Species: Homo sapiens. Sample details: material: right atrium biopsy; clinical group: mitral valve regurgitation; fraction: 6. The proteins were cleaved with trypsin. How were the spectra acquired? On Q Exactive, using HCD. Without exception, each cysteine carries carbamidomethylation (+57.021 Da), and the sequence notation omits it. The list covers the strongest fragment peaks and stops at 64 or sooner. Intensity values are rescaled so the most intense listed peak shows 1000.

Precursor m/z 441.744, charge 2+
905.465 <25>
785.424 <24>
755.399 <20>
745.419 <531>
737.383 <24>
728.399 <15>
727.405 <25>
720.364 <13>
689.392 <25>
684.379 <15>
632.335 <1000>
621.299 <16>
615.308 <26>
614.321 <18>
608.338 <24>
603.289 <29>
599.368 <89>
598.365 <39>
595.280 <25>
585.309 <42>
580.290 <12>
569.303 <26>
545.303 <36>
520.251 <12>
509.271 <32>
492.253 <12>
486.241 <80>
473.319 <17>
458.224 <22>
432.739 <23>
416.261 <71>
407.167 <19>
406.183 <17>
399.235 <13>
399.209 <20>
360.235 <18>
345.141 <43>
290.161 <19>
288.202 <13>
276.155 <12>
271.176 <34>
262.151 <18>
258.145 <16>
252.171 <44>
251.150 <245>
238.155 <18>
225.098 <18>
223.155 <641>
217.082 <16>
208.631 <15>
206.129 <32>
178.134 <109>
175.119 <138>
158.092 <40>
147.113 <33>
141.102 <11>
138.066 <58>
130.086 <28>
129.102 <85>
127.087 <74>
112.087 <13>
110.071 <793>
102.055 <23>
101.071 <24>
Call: HISEQLR
Probability correct: 0.90
Alternative assignments: HLSEQLR [0.10]
The I/L forms fit the peaks equally well.
Modified residues: none
Formula: C37H63N13O12
Calculated monoisotopic mass: 881.4719 Da
Intensity explained: 76%
Cleavages seen: 6 of 6
Neutral mass: 881.473 Da
Peak annotations for the first candidate:
632.335 → y5
110.071 → H immonium
223.155 → a2
745.419 → y6
251.150 → b2
175.119 → y1
416.261 → y3
345.141 → SEQ internal
158.092 → y1-NH3
545.303 → y4
271.176 → y2-NH3
615.308 → y5-NH3
727.405 → y6-H2O
595.280 → b5
101.071 → Q immonium
102.055 → E immonium
432.739 → parent-H2O(2+)
458.224 → ISEQ internal
614.321 → y5-H2O
217.082 → SE internal
728.399 → y6-NH3
399.235 → y3-NH3
112.087 → R-NH3 immonium
288.202 → y2